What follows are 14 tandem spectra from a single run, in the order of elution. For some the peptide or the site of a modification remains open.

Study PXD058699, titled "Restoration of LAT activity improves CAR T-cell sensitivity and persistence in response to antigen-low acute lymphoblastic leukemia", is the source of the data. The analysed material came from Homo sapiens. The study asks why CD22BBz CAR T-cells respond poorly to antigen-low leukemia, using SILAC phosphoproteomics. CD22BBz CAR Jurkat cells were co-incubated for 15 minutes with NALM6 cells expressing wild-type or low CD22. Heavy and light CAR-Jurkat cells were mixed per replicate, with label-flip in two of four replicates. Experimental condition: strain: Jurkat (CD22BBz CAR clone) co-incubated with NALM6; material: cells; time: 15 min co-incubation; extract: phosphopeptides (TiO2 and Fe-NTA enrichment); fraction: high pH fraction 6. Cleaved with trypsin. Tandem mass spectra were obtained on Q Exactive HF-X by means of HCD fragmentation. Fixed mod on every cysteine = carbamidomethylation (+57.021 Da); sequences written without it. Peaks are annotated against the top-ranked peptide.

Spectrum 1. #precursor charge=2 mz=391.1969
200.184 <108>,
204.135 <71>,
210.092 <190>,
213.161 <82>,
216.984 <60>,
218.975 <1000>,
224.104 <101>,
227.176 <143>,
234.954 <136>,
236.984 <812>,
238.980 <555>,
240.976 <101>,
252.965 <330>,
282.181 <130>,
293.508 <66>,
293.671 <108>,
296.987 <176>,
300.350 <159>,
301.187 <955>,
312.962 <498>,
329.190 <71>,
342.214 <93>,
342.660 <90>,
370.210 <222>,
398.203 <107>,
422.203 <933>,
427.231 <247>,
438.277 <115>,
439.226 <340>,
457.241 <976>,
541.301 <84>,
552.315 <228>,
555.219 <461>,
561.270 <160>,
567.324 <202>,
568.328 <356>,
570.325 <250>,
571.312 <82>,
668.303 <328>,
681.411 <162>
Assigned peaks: y2 at 204.14 | y3 at 301.19 | y5 at 555.22 | y6 at 668.30 | b2 at 227.18 | y4-H3PO4 at 370.21 | y5-H3PO4 at 457.24 | y6-H3PO4 at 570.33
First choice: LLSS[Phospho]PGK, probable, 95%
Modifications: phosphorylation on S4

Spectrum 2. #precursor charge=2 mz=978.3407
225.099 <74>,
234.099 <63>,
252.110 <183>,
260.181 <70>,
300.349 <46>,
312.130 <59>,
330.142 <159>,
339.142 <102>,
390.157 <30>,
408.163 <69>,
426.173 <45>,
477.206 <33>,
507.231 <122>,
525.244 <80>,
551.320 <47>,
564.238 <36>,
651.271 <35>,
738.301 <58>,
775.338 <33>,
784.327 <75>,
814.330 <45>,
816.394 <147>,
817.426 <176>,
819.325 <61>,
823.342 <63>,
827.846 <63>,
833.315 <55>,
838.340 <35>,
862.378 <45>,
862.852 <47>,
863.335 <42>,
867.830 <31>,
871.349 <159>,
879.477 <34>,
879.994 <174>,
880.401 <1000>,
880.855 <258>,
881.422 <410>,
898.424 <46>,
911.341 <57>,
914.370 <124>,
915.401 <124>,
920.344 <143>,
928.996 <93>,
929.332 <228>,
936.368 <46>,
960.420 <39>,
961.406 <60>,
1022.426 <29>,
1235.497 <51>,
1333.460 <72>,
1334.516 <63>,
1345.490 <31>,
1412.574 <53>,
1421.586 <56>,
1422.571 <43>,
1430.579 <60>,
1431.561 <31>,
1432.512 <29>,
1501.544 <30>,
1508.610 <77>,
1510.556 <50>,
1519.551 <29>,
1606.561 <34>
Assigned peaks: y3 at 330.14 | y4 at 477.21 | y5 at 564.24 | y6 at 651.27 | y7 at 738.30 | b3 at 252.11 | b4 at 339.14 | b5 at 426.17 | b6 at 525.24 | y3-H2O at 312.13 | y9-H3PO4 at 936.37 | y12-H3PO4 at 1333.46 | y13-H3PO4 at 1432.51 | y14-H3PO4 at 1519.55 | y15-H3PO4 at 1606.56 | b3-H2O at 234.10 | b5-H2O at 408.16 | b6-H2O at 507.23 | b16-H3PO4++ at 833.32 | parent-H3PO4++ at 929.33
First choice: GGHSSVS[Phospho]TES[Phospho]ESSSFHSS, uncertain, 60%; else GGHSSVST[Phospho]ES[Phospho]ESSSFHSS, outside chance, 25%; else GGHSSVS[Phospho]T[Phospho]ESESSSFHSS, outside chance, 5%

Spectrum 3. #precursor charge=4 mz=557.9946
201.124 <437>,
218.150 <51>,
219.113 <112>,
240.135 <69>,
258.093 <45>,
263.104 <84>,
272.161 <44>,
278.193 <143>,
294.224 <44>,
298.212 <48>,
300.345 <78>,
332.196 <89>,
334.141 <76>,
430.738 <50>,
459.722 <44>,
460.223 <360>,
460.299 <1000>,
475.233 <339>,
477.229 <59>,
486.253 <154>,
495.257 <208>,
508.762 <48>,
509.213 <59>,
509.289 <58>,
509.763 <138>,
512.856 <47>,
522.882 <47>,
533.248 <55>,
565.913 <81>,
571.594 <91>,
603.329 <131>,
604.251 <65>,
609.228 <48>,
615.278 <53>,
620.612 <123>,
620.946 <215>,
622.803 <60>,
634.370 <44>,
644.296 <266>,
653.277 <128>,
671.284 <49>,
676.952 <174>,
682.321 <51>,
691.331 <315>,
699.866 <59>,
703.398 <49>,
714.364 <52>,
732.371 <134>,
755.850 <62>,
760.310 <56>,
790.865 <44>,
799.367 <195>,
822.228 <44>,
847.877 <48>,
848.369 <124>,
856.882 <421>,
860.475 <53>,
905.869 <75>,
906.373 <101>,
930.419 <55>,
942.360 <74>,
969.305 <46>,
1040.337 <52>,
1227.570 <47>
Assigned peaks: y2 at 218.15 | y4 at 475.23 | y5 at 603.33 | y6 at 732.37 | y7 at 860.48 | y7++ at 430.74 | y8++ at 495.26 | y14++ at 848.37 | y14+++ at 565.91 | y15++ at 905.87 | y15+++ at 604.25 | y16+++ at 653.28 | y17+++ at 676.95 | b2 at 201.12 | b3 at 272.16 | b17+++ at 671.28 | y6-H2O at 714.36 | y8-H2O++ at 486.25 | y11-H3PO4++ at 622.80 | y12-H3PO4++ at 691.33 | y13-H3PO4++ at 755.85 | y14-H3PO4++ at 799.37 | y15-H3PO4++ at 856.88 | y16-H3PO4++ at 930.42 | AF internal at 219.11 | PC internal at 258.09 | FD internal at 263.10 | LAF internal at 332.20 | AFD internal at 334.14 | y15++ M+1 at 906.37
First choice: SLAFDSEHS[Phospho]ADEKEKPCAK, secure, 99%
Modifications: phosphorylation on S9

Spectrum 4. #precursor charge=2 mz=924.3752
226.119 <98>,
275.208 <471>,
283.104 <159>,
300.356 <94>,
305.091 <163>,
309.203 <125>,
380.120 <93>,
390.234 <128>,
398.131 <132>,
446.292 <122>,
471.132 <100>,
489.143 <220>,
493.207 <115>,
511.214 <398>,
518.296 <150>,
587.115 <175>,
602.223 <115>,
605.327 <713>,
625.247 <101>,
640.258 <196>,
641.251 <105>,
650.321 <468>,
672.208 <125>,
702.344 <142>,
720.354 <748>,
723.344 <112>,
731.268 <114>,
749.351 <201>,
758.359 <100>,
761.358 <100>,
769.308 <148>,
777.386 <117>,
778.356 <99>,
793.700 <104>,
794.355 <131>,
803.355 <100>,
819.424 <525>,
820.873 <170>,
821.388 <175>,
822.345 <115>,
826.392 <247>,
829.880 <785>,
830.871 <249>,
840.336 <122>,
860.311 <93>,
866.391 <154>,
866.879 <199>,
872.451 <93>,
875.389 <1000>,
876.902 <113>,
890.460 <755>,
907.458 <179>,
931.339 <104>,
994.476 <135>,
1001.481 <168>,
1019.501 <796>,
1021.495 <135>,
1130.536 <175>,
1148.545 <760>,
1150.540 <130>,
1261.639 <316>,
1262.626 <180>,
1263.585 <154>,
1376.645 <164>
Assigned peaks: y2 at 275.21 | y3 at 390.23 | y5 at 518.30 | y6 at 605.33 | y7 at 720.35 | y8 at 819.42 | y9 at 890.46 | y10 at 1019.50 | y11 at 1148.55 | y12 at 1261.64 | y13 at 1376.65 | b3 at 305.09 | b5 at 587.12 | y7-H2O at 702.34 | y9-H2O at 872.45 | y10-H2O at 1001.48 | y11-H2O at 1130.54 | y14-H3PO4++ at 723.34 | y15-H3PO4++ at 803.36 | b5-H3PO4 at 489.14 | b6-H3PO4 at 602.22 | b7-H3PO4 at 731.27 | b8-H3PO4 at 860.31 | b9-H3PO4 at 931.34 | parent-H3PO4++ at 875.39
First choice: SGCS[Phospho]DLEEAVDSGADKK, secure, 99%
Modifications: phosphorylation on S4 | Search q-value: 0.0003

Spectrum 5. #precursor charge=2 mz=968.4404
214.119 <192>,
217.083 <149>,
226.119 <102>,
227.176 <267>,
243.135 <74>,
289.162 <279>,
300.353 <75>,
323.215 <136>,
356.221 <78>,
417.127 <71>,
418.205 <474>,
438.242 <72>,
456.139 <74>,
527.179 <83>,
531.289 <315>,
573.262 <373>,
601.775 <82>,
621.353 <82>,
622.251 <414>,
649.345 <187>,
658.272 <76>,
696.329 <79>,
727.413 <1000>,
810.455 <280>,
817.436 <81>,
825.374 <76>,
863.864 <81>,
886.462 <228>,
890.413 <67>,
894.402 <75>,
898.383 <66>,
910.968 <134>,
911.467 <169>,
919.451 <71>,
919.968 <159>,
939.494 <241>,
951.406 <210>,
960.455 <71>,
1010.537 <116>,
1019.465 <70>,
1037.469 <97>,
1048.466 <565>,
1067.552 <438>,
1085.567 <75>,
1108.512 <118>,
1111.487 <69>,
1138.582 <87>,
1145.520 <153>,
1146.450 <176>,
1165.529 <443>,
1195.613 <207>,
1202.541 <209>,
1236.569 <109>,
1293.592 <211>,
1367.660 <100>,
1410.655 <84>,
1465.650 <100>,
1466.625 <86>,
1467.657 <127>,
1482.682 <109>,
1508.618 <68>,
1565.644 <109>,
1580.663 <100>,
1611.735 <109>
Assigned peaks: y2 at 289.16 | y3 at 418.21 | y4 at 531.29 | y6 at 727.41 | y8 at 1037.47 | y9 at 1108.51 | y10 at 1165.53 | y11 at 1236.57 | y12 at 1293.59 | y14 at 1465.65 | y15 at 1580.66 | b2 at 227.18 | b3 at 356.22 | y7-H3PO4 at 810.46 | y7-H2O at 890.41 | y8-H3PO4 at 939.49 | y8-H2O at 1019.47 | y9-H3PO4 at 1010.54 | y10-H3PO4 at 1067.55 | y11-H3PO4 at 1138.58 | y12-H3PO4 at 1195.61 | y14-H3PO4 at 1367.66 | y15-H3PO4 at 1482.68 | y16-H3PO4 at 1611.74 | b12-H3PO4 at 1111.49 | parent-H3PO4++ at 919.45 | IE internal at 243.14 | EDGD internal at 417.13
First choice: IIEDGDGAGAET[Phospho]PVIENR, secure, 99%
Modifications: phosphorylation on T12 | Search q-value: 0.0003

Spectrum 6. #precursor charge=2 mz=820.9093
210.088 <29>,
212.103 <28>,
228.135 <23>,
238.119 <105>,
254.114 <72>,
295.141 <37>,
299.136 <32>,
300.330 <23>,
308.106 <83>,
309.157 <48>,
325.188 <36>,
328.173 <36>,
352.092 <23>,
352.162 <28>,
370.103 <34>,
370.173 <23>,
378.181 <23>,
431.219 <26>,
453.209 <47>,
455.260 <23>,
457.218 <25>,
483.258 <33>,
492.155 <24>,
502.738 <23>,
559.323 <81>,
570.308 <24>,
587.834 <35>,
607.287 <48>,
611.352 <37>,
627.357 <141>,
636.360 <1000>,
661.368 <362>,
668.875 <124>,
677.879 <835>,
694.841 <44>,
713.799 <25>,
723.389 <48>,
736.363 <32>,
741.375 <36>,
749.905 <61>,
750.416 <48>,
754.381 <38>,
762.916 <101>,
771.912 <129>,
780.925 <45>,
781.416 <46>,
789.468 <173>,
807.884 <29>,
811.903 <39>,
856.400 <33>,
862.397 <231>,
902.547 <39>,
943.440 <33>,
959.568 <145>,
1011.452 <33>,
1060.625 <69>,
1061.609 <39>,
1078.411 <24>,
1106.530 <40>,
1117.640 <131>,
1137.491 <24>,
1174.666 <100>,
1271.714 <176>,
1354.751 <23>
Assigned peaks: y5 at 661.37 | y6 at 789.47 | y7 at 902.55 | y8 at 959.57 | y9 at 1060.63 | y10 at 1117.64 | y10++ at 559.32 | y11 at 1174.67 | y11++ at 587.83 | y12 at 1271.71 | y12++ at 636.36 | b3 at 370.10 | y12-H2O++ at 627.36 | y13-H3PO4 at 1354.75 | y13-H3PO4++ at 677.88 | b3-H2O at 352.09 | b9-H3PO4 at 754.38 | parent-H2O++ at 811.90 | PGG internal at 212.10 | PGGTG internal at 370.17 | PGGTGI internal at 483.26
First choice: STT[Phospho]PGGTGIKPFLER, probable, 95%
Modifications: phosphorylation on T3

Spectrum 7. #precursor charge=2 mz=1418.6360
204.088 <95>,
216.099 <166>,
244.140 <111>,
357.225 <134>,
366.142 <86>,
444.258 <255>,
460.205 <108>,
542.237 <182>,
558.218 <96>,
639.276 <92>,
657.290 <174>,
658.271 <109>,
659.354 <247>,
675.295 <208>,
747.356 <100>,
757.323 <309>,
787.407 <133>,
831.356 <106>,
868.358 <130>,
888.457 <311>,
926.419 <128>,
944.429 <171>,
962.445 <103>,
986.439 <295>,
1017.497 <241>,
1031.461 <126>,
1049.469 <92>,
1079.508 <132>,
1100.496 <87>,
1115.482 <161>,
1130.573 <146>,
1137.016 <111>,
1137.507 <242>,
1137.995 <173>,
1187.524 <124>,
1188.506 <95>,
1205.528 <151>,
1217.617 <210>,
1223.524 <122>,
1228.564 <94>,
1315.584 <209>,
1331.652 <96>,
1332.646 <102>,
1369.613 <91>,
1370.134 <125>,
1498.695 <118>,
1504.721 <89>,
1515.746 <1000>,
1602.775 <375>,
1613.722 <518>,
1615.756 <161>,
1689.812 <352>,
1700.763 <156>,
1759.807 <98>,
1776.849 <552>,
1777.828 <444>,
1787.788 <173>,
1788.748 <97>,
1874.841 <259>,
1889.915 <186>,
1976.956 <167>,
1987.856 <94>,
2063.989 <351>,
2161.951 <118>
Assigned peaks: y4 at 542.24 | y6 at 757.32 | y8 at 986.44 | y9 at 1115.48 | y10 at 1228.56 | y11 at 1315.58 | y14 at 1613.72 | y15 at 1700.76 | y16 at 1787.79 | y17 at 1874.84 | y20 at 2161.95 | b2 at 216.10 | b7 at 675.30 | b10 at 962.45 | b11 at 1049.47 | b13 at 1223.52 | y2-H3PO4 at 244.14 | y3-H3PO4 at 357.23 | y4-H3PO4 at 444.26 | y6-H3PO4 at 659.35 | y7-H3PO4 at 787.41 | y7-NH3 at 868.36 | y8-H3PO4 at 888.46 | y9-H3PO4 at 1017.50 | y10-H3PO4 at 1130.57 | y11-H3PO4 at 1217.62 | y12-H3PO4 at 1331.65 | y14-H3PO4 at 1515.75 | y15-H3PO4 at 1602.78 | y16-H3PO4 at 1689.81 | y17-H3PO4 at 1776.85 | y18-H3PO4 at 1889.92 | y19-H3PO4 at 1976.96 | y20-H3PO4 at 2063.99 | b6-H2O at 558.22 | b7-H2O at 657.29 | b7-NH3 at 658.27 | b9-H2O at 831.36 | b10-H2O at 944.43 | b11-H2O at 1031.46 | b13-H2O at 1205.53 | parent-H3PO4++ at 1369.61 | y12-H3PO4 M+1 at 1332.65
First choice: SQSSEGVSSLSSSPSNSLETQSQSLS[Phospho]R, secure, 98%
Modifications: phosphorylation on S26 | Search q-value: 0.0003

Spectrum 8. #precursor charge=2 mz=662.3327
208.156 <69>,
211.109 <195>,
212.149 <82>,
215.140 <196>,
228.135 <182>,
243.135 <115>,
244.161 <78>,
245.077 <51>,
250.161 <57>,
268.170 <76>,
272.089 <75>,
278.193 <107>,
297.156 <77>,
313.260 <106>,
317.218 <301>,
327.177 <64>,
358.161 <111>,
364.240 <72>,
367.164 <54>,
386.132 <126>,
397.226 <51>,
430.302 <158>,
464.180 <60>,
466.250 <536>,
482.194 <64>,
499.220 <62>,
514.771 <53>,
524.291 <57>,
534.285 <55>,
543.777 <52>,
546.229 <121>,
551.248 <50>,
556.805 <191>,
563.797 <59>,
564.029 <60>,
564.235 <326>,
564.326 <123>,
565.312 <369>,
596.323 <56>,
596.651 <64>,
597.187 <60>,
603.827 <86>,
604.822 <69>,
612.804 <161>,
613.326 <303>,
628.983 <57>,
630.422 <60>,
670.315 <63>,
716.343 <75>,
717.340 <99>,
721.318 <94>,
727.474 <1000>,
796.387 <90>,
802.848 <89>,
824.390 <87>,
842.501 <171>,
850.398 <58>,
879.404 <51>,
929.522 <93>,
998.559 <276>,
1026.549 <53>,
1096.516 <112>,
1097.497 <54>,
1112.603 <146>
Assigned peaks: y3 at 317.22 | y4 at 430.30 | y6 at 630.42 | y7 at 727.47 | y7++ at 364.24 | y8 at 842.50 | y9 at 929.52 | y10 at 1096.52 | b2 at 228.14 | b5 at 597.19 | y10-H3PO4 at 998.56 | y11-H3PO4 at 1112.60 | y11-H3PO4++ at 556.81 | b2-NH3 at 211.11 | b3-H3PO4 at 297.16 | b5-H3PO4 at 499.22 | b8-H3PO4 at 796.39
First choice: LNS[Phospho]SDPSLIGLK, probable, 95%
Modifications: phosphorylation on S3 | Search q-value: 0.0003

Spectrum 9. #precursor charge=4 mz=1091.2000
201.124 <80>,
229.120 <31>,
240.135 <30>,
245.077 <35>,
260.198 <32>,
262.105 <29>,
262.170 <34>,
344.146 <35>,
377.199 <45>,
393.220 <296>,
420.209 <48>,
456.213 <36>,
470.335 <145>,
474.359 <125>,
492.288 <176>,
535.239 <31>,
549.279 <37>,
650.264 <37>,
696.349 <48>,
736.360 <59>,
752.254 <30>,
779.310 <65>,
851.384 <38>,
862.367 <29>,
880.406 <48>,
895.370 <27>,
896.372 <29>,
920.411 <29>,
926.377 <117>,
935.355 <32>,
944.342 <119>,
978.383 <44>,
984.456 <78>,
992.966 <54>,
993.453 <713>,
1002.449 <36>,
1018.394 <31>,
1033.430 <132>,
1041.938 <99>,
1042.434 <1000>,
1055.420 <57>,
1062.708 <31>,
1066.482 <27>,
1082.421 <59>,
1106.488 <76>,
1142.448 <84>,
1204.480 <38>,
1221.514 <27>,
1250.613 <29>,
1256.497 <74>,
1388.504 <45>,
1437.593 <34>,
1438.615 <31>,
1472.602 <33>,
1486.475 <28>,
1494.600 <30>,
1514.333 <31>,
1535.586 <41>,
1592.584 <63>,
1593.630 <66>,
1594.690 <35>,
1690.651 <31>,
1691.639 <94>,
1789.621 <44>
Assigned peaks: y4 at 420.21 | y5 at 535.24 | y6 at 650.26 | y7 at 779.31 | y8 at 926.38 | y9 at 1055.42 | y10 at 1142.45 | y11 at 1256.50 | b2 at 229.12 | b3 at 344.15 | a2 at 201.12
First choice: DLDEEGSEKELHENVLDKELEENDS[Phospho]ENSEFEDDGSEK, uncertain, 50%; else DLDEEGS[Phospho]EKELHENVLDKELEENDSENSEFEDDGSEK, uncertain, 40%

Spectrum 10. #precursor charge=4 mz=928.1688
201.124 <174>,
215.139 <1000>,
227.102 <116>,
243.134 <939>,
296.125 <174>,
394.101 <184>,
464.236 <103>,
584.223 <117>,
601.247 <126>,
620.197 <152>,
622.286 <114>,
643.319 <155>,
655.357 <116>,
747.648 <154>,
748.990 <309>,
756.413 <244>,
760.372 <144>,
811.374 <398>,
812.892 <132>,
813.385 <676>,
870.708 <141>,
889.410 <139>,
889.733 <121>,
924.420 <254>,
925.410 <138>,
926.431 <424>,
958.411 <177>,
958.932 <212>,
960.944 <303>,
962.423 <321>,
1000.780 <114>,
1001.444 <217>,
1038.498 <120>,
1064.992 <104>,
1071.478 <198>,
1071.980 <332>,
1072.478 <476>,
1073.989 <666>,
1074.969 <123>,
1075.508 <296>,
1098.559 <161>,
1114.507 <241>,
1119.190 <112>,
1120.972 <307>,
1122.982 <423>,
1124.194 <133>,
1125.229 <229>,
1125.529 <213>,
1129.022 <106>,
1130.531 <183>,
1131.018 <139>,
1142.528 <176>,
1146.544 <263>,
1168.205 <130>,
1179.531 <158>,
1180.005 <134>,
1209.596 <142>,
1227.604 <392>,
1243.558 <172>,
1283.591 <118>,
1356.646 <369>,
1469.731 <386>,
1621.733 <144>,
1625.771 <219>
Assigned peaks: y4 at 464.24 | y8 at 958.41 | y9 at 1071.48 | y10 at 1142.53 | y15 at 1621.73 | y15++ at 811.37 | y17++ at 924.42 | y20++ at 1120.97 | y20+++ at 747.65 | b2 at 243.13 | b5 at 601.25 | b10 at 1243.56 | b10++ at 622.29 | b11 at 1356.65 | b12 at 1469.73 | y18-H3PO4++ at 958.93 | y20-H3PO4++ at 1071.98 | b5-NH3 at 584.22 | a2 at 215.14 | PES[Phospho] internal at 394.10 | PES[Phospho]PE internal at 620.20 | y20-H3PO4++ M+1 at 1072.48
First choice: IEEDNLTYQHLLPES[Phospho]PEPSASHALSDYETSEK, probable, 90%
Modifications: phosphorylation on S15 | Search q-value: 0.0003

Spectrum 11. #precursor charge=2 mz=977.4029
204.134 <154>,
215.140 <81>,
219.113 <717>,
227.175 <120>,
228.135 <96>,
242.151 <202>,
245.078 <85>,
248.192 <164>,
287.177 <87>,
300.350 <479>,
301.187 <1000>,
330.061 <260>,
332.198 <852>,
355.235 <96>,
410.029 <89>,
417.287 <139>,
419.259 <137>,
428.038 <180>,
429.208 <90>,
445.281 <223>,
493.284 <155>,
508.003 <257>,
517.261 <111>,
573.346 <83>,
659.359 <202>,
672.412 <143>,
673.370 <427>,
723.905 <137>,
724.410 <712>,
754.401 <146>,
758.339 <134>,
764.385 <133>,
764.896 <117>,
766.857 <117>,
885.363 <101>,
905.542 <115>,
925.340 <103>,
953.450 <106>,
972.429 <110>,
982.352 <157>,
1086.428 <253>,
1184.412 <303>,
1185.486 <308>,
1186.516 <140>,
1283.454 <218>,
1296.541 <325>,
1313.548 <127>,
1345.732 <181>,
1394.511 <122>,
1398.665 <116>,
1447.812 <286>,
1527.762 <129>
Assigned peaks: y2 at 204.13 | y3 at 301.19 | y5 at 517.26 | b2 at 219.11 | b3 at 332.20 | b4 at 445.28 | b5 at 573.35 | b6 at 672.41 | y8-H3PO4 at 758.34 | y10-H3PO4 at 982.35 | y12-H3PO4 at 1184.41 | a4 at 417.29 | LLQ internal at 355.24
First choice: FALLQVDSGS[Phospho]GS[Phospho]DSEPGK, probable, 85%; else FALLQVDS[Phospho]GSGS[Phospho]DSEPGK, outside chance, 5%
Modifications: phosphorylation on S10 and phosphorylation on S12

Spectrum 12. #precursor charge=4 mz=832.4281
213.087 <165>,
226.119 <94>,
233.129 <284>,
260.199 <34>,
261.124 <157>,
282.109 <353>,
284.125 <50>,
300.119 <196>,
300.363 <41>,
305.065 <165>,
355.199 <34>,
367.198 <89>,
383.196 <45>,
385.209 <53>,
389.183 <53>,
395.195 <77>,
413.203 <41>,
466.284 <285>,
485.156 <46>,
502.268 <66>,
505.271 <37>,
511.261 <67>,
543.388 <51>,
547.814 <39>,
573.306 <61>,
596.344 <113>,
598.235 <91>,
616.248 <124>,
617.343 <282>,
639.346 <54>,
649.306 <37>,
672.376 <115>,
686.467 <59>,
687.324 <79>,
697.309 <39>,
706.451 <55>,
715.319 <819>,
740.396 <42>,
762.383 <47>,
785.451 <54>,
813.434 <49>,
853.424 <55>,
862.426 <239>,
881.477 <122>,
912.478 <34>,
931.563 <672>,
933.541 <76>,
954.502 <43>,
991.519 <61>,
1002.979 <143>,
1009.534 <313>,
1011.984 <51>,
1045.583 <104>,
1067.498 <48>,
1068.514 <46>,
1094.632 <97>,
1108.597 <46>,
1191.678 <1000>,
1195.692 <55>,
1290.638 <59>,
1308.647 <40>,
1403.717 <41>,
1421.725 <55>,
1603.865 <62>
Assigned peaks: y2 at 260.20 | y5 at 543.39 | y6 at 706.45 | y8 at 931.56 | y8++ at 466.28 | y9 at 1094.63 | y9++ at 547.81 | y10 at 1191.68 | y10++ at 596.34 | y14 at 1603.87 | b2 at 305.07 | b5 at 616.25 | b6 at 715.32 | b16++ at 862.43 | b19++ at 1011.98 | b20++ at 1068.51 | b4-H2O at 485.16 | b5-H2O at 598.24 | b6-H3PO4 at 617.34 | b6-H2O at 697.31 | b10-H2O at 1067.50 | b16-H3PO4++ at 813.43 | b16-H2O++ at 853.42 | b19-H2O++ at 1002.98 | a6 at 687.32 | PD internal at 213.09 | QP internal at 226.12 | PY-CO internal at 233.13 | PY internal at 261.12 | PDS-H2O internal at 282.11 | PDA internal at 284.13 | PDS internal at 300.12 | PDAV internal at 383.20 | YPQ internal at 389.18 | PDSL internal at 413.20 | PQYL internal at 502.27 | PQYLA internal at 573.31 | PQYLAV internal at 672.38 | PYPQYL internal at 762.38
First choice: HS[Phospho]PTLVPTATKPDAVQPDSLPYPQYLAVIK, probable, 90%
Modifications: phosphorylation on S2 | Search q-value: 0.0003

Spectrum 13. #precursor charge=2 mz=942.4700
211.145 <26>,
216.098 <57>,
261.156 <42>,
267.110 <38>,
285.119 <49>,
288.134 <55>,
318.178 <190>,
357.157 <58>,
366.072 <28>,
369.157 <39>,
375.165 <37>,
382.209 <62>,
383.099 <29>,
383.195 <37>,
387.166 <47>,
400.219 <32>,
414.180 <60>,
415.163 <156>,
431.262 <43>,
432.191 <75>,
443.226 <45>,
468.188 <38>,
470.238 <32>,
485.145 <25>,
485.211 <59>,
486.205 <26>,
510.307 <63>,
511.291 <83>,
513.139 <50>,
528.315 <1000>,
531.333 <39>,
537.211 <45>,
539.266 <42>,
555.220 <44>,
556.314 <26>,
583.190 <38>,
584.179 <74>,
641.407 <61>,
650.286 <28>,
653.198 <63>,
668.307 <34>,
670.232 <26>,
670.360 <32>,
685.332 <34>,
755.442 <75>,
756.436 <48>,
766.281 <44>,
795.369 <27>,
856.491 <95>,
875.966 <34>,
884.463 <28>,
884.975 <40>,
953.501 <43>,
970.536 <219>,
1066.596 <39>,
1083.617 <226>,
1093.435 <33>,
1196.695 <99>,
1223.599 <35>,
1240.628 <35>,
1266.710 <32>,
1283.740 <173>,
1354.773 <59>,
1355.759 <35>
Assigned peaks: y2 at 261.16 | y3 at 318.18 | y4 at 431.26 | y5 at 528.32 | y7 at 755.44 | y8 at 856.49 | y9 at 970.54 | y10 at 1083.62 | y11 at 1196.70 | y12 at 1283.74 | y13 at 1354.77 | b2 at 216.10 | b3 at 383.10 | y5-NH3 at 511.29 | y9-NH3 at 953.50 | y10-NH3 at 1066.60 | y12-NH3 at 1266.71 | b3-H3PO4 at 285.12 | b3-NH3 at 366.07 | b4-H3PO4 at 432.19 | b4-NH3 at 513.14 | b5-H2O at 583.19 | b5-NH3 at 584.18 | IP internal at 211.15 | PIGN internal at 382.21 | LNTN internal at 443.23
First choice: QSS[Phospho]FASLLNTNIPIGNK, probable, 90%; else QS[Phospho]SFASLLNTNIPIGNK, outside chance, 5%
Modifications: phosphorylation on S3 | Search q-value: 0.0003

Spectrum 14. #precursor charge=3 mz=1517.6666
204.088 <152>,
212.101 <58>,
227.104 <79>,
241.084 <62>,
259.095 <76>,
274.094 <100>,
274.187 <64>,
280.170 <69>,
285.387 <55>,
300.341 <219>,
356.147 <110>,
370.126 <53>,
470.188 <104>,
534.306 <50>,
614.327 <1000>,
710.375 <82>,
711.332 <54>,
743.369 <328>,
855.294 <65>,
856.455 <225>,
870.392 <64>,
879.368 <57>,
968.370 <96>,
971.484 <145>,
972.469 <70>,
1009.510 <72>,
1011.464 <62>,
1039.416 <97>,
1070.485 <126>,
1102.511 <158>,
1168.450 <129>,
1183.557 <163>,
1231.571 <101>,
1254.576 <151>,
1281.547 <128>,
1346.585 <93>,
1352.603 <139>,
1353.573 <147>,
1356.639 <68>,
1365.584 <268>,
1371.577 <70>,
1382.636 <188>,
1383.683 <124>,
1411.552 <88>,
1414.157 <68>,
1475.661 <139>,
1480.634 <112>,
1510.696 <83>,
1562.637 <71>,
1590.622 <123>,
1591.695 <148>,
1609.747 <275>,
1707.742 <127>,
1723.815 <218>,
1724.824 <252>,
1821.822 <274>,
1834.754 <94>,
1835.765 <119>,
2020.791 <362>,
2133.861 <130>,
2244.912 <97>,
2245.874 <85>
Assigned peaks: y2 at 274.19 | y5 at 614.33 | y6 at 743.37 | y7 at 856.46 | y8 at 971.48 | y9 at 1102.51 | y10 at 1231.57 | y11 at 1346.59 | y12 at 1475.66 | y15 at 1834.75 | y17 at 2020.79 | y18 at 2133.86 | y23++ at 1365.58 | b7 at 855.29 | b8 at 968.37 | b9 at 1039.42 | b10 at 1168.45 | b11 at 1281.55 | b13 at 1480.63 | b15 at 1707.74 | b16 at 1821.82 | y19-NH3 at 2244.91 | b8-H3PO4 at 870.39 | b10-H3PO4 at 1070.49 | b11-H3PO4 at 1183.56 | b12-H3PO4 at 1254.58 | b13-H3PO4 at 1382.64 | b14-H3PO4 at 1510.70 | b14-NH3 at 1591.70 | b16-H3PO4 at 1723.82 | NP internal at 212.10 | PE internal at 227.10 | EE-H2O internal at 241.08 | EE internal at 259.10 | PEE internal at 356.15 | NPEE internal at 470.19 | PEEIQL internal at 710.38 | b16-H3PO4 M+1 at 1724.82 | y15 M+1 at 1835.77
First choice: SDAS[Phospho]REELAELAQQVNPEEIQLGEDEDEDEMDLEPNEVR, favoured, 75%; else S[Phospho]DASREELAELAQQVNPEEIQLGEDEDEDEMDLEPNEVR, outside chance, 25%